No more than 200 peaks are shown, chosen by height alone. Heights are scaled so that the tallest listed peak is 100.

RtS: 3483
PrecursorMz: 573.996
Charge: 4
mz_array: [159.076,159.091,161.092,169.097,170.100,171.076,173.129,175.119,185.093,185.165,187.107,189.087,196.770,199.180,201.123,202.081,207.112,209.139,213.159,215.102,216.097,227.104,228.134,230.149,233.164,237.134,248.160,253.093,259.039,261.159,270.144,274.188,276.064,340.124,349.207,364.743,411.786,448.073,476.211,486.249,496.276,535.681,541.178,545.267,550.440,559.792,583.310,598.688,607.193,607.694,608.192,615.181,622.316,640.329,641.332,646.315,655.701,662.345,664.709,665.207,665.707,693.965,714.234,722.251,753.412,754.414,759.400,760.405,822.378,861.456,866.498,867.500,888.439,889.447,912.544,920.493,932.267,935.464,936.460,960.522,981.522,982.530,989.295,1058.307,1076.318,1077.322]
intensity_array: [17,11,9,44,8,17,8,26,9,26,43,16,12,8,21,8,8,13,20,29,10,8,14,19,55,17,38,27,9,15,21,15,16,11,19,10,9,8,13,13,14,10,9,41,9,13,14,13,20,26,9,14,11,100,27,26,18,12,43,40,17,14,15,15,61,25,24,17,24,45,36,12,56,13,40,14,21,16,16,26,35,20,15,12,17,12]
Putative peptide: VDC(cam)SDHDSDGSHDLIGSFTTK
P(correct): 99%
Explained intensity: 31%
Bond coverage: 10 of 20
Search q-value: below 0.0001
Protein's organism: Dicentrarchus labrax
Observed mass: 2291.955 Da
Order not shown by the fragments: V1-D2, C3-S11, T20-K21
Matched peaks: y6+ (640.33) | y7+ (753.41) | a2+ (187.11) | y2+ (248.16) | y8+ (866.50) | y9+ (981.52) | b2+ (215.10) | y6+ M+1 (641.33) | y7+ M+1 (754.41) | y9+ M+1 (982.53) | y3+ (349.21) | y2-H2O+ (230.15) | b13++ (714.23) | y5+ (583.31) | y4+ (496.28) | y10++ (559.79) | y8+ M+1 (867.50) | int. SDH (340.12) | y6-H2O+ (622.32) | b10-H2O++ (535.68)

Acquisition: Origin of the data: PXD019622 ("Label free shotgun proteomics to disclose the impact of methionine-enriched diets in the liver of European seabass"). Taxonomy: Dicentrarchus labrax. enzyme=trypsin. Instrument for these spectra: Q Exactive.